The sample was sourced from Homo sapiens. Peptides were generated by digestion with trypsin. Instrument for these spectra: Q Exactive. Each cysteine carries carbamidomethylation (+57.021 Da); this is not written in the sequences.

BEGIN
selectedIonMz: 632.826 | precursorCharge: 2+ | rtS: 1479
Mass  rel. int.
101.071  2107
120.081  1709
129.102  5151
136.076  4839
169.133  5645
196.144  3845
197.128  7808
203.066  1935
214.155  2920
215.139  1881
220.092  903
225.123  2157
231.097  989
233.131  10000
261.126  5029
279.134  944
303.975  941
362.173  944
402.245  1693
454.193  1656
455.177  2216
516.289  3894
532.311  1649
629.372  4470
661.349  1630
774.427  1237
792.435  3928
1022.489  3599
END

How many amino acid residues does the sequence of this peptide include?
11 residues in total.

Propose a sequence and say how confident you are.
M[Oxidation]LTELEKALNS
Chance of being right: 0.99

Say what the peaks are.
* 220.092 = y2
* 532.311 = y5
* 661.349 = y6
* 774.427 = y7
* 261.126 = b2
* 362.173 = b3
* 203.066 = y2-NH3
* 197.128 = b2-CH4SO
* 233.131 = a2

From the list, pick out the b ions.
b2 and b3.